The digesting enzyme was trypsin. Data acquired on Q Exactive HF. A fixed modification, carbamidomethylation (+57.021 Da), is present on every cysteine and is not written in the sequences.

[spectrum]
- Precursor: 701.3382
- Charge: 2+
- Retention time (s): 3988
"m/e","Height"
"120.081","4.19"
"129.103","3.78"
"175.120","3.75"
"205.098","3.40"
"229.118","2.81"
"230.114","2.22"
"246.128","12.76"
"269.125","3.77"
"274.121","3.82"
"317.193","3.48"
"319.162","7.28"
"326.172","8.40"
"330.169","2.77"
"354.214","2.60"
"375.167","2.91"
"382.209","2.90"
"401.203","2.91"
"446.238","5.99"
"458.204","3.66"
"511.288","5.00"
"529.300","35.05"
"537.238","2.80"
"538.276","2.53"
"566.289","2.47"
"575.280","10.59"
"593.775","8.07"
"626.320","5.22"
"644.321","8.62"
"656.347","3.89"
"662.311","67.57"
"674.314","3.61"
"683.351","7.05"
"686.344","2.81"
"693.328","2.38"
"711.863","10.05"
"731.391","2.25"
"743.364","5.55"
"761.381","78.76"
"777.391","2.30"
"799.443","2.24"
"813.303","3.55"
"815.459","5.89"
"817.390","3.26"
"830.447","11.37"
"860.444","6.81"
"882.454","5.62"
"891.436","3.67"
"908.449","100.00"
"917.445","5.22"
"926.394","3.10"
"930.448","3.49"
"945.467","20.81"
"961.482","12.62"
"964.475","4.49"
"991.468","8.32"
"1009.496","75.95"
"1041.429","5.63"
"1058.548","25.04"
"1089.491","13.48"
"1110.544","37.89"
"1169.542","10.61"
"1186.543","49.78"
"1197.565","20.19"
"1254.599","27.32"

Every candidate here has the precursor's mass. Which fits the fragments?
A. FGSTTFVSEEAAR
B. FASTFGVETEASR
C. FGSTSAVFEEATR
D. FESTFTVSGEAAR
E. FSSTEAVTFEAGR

The answer is A, FGSTTFVSEEAAR. Matching b and y ions: 11 for A, 2 for B, 6 for C, 4 for D and 2 for E.

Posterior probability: 99%
Matched peaks: y1 (175.120); y3 (317.193); y4 (446.238); y5 (575.280); y6 (662.311); y7 (761.381); y8 (908.449); y9 (1009.496); y10 (1110.544); y12 (1254.599); b2 (205.098); y7-H2O (743.364); b3-H2O (274.121); b4-H2O (375.167); Imm-F (120.081)